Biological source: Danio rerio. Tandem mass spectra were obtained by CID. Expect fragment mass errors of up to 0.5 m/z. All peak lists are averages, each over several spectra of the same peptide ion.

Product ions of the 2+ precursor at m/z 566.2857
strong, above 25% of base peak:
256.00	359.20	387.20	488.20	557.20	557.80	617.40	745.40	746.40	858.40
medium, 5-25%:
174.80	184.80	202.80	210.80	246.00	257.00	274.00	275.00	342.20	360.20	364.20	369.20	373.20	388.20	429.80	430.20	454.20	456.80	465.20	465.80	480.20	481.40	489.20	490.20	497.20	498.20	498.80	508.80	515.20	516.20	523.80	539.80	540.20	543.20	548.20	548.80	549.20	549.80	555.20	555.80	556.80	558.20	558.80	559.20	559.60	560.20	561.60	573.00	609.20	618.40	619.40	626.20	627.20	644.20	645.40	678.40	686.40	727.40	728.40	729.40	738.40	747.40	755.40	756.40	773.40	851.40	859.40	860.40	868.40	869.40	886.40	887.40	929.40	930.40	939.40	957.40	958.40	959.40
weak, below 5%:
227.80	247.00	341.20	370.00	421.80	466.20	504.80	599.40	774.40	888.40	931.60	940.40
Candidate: DSALQEELAR
Confidence: high, 99%
Modifications: none; Chemical formula: C46H78N14O19; Residues the ladder does not order: D1-S2
Peak identities:
m/z 745.40: y6
m/z 617.40: y5
m/z 557.20: precursor-18^2+
m/z 746.40: y6 isotope
m/z 387.20: b4
m/z 256.00: b3-18
m/z 858.40: y7
m/z 359.20: y3
m/z 488.20: y4
m/z 246.00: a3 or y2
m/z 886.40: b8
m/z 274.00: b3
m/z 618.40: y5 isotope
m/z 515.20: b5
m/z 465.20: y8^2+
m/z 957.40: b9
m/z 859.40: y7 isotope
m/z 929.40: y8
m/z 773.40: b7
m/z 644.20: b6
m/z 887.40: b8 isotope
m/z 489.20: y4 isotope
m/z 958.40: b9 isotope
m/z 429.80: y7^2+
m/z 388.20: b4 isotope
m/z 369.20: b4-18
m/z 930.40: y8 isotope
m/z 868.40: b8-18
m/z 516.20: b5 isotope
m/z 360.20: y3 isotope
m/z 373.20: y6^2+
m/z 627.20: b6-17
m/z 939.40: b9-18
m/z 497.20: b5-18
m/z 626.20: b6-18
m/z 342.20: y3-17
m/z 341.20: y3-18
m/z 774.40: b7 isotope